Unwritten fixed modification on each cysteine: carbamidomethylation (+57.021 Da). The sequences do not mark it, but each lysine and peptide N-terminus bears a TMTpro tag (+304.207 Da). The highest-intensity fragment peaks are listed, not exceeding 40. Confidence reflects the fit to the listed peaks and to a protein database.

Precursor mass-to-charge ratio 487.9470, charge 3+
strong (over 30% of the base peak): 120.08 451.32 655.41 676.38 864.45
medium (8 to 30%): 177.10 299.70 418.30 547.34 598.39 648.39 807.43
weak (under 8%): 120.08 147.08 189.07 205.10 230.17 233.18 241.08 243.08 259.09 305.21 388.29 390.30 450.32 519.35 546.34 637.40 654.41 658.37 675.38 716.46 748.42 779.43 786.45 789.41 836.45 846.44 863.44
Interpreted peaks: {"y1 +K": 451.32, "y2 +F": 598.39, "y2 2+": 299.70, "y3 +G": 655.41, "y4 +M": 786.45, "b1 +L": 418.30, "b2 +E": 547.34, "b3 +E": 676.38, "b4 +M": 807.43, "b5 +G": 864.45, "y3-H2O": 637.40, "b3-H2O": 658.37, "b4-H2O": 789.41, "b5-H2O": 846.44, "a1": 390.30, "a2": 519.35, "a3": 648.39, "a4": 779.43, "a5": 836.45, "internal GF-CO": 177.10, "internal MG": 189.07, "internal GF": 205.10, "internal EE-H2O": 241.08, "internal EE": 259.09, "immonium F": 120.08, "cleaved tag": 305.21}
Sequences that fit:
* LEEMGFK (prob. 95%)
PTMs: only the fixed ones; Formula: C54[13C]14H110N10[15N]4O18S; Calculated monoisotopic mass: 1460.8194 Da; Precursor error: -0.2 ppm; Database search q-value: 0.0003; Precursor neutral mass: 1460.819 Da

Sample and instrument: The biological material was derived from Mus musculus. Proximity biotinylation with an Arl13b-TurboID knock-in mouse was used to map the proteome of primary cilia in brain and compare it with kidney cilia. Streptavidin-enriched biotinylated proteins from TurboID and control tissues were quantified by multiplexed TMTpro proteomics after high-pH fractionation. Recorded for this sample: extract: streptavidin-enriched biotinylated proteins; fraction: fraction 7. Digestion enzyme: trypsin. Peptides were fragmented with HCD.